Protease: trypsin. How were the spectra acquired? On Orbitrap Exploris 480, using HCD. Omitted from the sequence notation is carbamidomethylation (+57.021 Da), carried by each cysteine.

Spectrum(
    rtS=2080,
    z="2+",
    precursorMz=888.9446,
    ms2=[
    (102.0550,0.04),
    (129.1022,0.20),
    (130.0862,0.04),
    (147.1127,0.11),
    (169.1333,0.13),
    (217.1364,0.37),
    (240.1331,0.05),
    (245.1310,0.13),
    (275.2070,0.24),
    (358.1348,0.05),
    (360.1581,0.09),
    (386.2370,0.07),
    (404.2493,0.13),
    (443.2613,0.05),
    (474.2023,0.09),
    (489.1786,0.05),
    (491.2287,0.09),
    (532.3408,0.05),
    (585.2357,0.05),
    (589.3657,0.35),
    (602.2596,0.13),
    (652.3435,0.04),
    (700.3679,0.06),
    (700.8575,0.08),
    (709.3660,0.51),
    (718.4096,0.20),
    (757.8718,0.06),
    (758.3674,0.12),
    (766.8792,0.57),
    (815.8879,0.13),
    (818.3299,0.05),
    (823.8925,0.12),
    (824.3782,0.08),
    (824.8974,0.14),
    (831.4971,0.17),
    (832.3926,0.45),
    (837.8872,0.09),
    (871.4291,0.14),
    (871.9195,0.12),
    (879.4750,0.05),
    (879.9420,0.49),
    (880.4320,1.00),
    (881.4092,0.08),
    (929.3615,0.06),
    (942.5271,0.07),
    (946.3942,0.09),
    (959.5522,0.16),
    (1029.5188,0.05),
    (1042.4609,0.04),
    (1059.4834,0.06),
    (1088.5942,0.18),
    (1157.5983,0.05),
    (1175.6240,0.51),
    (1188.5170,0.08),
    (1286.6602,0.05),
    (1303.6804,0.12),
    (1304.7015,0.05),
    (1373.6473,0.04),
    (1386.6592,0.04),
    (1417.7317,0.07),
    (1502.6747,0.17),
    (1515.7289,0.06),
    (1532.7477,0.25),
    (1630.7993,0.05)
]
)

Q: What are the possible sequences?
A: IMDNQSEQLEGKEKK
How sure: high, 99%

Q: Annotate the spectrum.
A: 147.1127 (y1), 275.2070 (y2), 404.2493 (y3), 532.3408 (y4), 589.3657 (y5), 718.4096 (y6), 831.4971 (y7), 959.5522 (y8), 1088.5942 (y9), 1175.6240 (y10), 1303.6804 (y11), 652.3435 (y11^2), 1417.7317 (y12), 709.3660 (y12^2), 1532.7477 (y13), 766.8792 (y13^2), 832.3926 (y14^2), 245.1310 (b2), 360.1581 (b3), 474.2023 (b4), 602.2596 (b5), 818.3299 (b7), 946.3942 (b8), 1059.4834 (b9), 1188.5170 (b10), 1373.6473 (b12), 1502.6747 (b13), 815.8879 (b14^2), 129.1022 (y1-H2O), 130.0862 (y1-NH3), 386.2370 (y3-H2O), 942.5271 (y8-NH3), 1286.6602 (y11-NH3), 700.3679 (y12-H2O^2), 700.8575 (y12-NH3^2), 1515.7289 (y13-NH3), 757.8718 (y13-H2O^2), 758.3674 (y13-NH3^2), 823.8925 (y14-NH3^2), 585.2357 (b5-NH3), 929.3615 (b8-NH3), 1042.4609 (b9-NH3), 217.1364 (a2), 879.9420 (precursor-H2O^2), 880.4320 (precursor-NH3^2), 358.1348 (int. DNQ), 443.2613 (int. GKEK), 489.1786 (int. MDNQ), 102.0550 (immonium E)

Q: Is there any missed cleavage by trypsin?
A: No cut occurred after K12 and K14, so the count is 2.

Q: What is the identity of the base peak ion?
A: You are looking at precursor-NH3^2 at m/z 880.4320, which corresponds to the whole peptide after loss of ammonia.

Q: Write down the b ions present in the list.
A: b2, b3, b4, b5, b7, b8, b9, b10, b12, b13 and b14.

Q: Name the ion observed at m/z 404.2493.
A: The peak at m/z 404.2493 is assigned to y3, which represents the last 3 residues (EKK), charge 1+.